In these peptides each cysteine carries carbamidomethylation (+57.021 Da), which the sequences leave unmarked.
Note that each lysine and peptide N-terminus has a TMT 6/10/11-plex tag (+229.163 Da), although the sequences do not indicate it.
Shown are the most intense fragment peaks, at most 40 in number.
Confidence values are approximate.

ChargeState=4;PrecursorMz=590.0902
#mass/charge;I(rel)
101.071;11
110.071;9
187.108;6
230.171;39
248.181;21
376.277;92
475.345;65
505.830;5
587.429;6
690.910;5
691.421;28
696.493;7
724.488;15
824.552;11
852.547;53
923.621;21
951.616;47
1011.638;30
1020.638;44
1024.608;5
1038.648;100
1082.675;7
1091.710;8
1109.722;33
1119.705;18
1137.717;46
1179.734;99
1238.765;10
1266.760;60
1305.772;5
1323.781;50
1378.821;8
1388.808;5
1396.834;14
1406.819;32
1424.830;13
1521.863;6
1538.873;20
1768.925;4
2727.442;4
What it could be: {"KHQVSVEGTNQTDVK": "99%"}
PTMs: only the fixed ones | Formula: C93[13C]12H176N25[15N]3O32 | Cleavages seen: 13 of 14 | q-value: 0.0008 | Protein match: Mediator of DNA damage checkpoint protein 1 (MDC1, Q14676) | Residues: 540-554 | Species: Homo sapiens | Observed mass: 2356.332 Da | Order taken from the database: T12-D13
Peak labels:
376.277	y1
475.345	y2
691.421	y4
587.429	b1
724.488	b2
852.547	b3
951.616	b4
1038.648	b5
1137.717	b6
1266.760	b7
1323.781	b8
1424.830	b9
1538.873	b10
1020.638	b5-H2O
1119.705	b6-H2O
1305.772	b8-H2O
1406.819	b9-H2O
696.493	a2
824.552	a3
923.621	a4
1109.722	a6
1238.765	a7
1396.834	a9
187.108	internal-VS
101.071	Q immonium
110.071	H immonium
230.171	intact tag

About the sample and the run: Sampled organism(s): Homo sapiens. Conditions of this sample: strain: iPSC line with NKX2-1 GFP and SFTPC tdTomato reporters; material: iPSC-derived alveolar epithelial type 2 cells; genotype: doxycycline-inducible KRAS G12D in AAVS1; extract: whole proteome; tmt mix: doxycycline vs vehicle. Proteolysis was carried out with trypsin. Acquisition instrument: Q Exactive HF-X. Fragment peaks have been charge-reduced to 1+ wherever their charge could be determined.